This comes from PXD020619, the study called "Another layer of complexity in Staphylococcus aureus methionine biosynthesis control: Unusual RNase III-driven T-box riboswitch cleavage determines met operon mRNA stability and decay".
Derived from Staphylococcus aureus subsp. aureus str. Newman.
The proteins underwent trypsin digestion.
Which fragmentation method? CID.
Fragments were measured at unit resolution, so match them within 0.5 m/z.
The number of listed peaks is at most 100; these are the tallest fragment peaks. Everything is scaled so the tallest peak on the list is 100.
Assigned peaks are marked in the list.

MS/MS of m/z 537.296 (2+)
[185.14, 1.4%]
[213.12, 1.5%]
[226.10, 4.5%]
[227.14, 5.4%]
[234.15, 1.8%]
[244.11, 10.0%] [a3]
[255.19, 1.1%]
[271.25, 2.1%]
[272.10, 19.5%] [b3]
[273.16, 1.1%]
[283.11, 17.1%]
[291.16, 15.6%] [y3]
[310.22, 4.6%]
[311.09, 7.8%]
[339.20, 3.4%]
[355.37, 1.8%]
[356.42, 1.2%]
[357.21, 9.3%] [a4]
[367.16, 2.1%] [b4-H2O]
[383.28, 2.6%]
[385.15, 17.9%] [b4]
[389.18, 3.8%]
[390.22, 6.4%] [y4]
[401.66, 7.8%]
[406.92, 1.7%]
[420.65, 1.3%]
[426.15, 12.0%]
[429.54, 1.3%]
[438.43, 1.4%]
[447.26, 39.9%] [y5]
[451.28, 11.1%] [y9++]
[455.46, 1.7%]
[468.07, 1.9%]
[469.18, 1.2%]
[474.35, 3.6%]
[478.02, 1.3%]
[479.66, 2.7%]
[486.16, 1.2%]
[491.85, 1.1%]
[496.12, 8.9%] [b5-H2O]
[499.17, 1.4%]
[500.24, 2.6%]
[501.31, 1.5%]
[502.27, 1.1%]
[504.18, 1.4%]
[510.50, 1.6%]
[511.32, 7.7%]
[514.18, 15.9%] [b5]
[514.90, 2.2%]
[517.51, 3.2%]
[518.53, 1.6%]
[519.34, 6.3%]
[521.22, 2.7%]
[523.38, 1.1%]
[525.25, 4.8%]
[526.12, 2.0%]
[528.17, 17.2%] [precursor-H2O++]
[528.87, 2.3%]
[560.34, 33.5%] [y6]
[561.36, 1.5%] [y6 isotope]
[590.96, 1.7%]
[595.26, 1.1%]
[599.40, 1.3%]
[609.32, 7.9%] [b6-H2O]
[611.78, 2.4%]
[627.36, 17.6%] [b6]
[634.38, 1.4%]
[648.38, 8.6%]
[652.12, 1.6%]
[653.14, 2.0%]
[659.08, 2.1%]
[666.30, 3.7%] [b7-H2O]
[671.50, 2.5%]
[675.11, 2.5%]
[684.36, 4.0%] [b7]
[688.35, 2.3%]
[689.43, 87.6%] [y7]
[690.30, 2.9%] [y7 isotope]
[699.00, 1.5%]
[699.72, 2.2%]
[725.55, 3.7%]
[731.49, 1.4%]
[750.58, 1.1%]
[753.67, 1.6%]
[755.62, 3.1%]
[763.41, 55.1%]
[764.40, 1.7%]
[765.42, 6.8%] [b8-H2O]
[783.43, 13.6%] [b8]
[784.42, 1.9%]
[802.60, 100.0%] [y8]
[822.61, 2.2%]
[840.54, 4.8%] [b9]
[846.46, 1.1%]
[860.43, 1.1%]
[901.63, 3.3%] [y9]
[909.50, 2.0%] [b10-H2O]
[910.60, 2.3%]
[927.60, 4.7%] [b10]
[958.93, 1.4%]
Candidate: N[Deamidated]GVIELGVGSK
P(correct): 99%
Mods: deamidation on N1
Molecular formula: C46H80N12O17
Calculated monoisotopic mass: 1072.5764 Da
Cleavages seen: 9 of 10
Protein: Large ribosomal subunit protein bL25 (rplY, Q99WA2)
Residues: 58-68
Protein's organism: Staphylococcus aureus
Observed mass: 1072.577 Da